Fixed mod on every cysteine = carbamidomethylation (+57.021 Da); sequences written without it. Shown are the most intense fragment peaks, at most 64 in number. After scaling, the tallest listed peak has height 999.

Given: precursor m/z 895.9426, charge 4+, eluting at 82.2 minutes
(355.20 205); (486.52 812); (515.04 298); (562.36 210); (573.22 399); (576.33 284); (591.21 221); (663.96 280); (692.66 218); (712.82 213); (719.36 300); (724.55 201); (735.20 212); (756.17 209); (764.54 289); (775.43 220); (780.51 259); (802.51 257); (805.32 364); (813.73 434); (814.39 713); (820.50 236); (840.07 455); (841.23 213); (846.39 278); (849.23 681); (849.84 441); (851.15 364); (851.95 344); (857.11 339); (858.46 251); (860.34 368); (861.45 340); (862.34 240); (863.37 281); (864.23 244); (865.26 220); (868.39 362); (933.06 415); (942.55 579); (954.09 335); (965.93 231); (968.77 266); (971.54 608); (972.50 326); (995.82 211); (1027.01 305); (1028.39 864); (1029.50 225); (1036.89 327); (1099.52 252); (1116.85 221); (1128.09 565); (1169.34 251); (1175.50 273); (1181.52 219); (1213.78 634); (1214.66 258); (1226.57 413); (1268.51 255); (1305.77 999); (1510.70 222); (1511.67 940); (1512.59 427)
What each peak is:
971.54: y9
486.52: y9++
1028.39: y10 +G
515.04: y10++
1213.78: y12 +GQ
663.96: y13++ +I
764.54: y15++ +NS
849.84: y17++ +AV
591.21: b6
775.43: b8 +SP
1268.51: b12
1027.01: b19++
933.06: b17-H2O++
968.77: b18-H2O++
972.50: y9 M+1
1029.50: y10 M+1
1214.66: y12 M+1
Match: YSIGGLSPNSEYEIWVSAVNSIGQGPPSESVVTR via the M+1 peak 55%; else YSIGGLSPNSEYEIWVSAVN(+0.98)SIGQGPPSESVVTR 25%
Precursor neutral mass: 3579.741 Da (M+1 peak)

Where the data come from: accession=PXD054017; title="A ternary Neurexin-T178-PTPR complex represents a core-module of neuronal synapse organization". Species in the dataset: Mus musculus and Rattus norvegicus. Sample details: material: brain membrane fraction; treatment: affinity purification with anti-PTPRS; method: Orbitrap Elite, CID top10. Digestion enzyme: trypsin. Fragmentation = CID. Fragment m/z values are accurate only to about 0.5.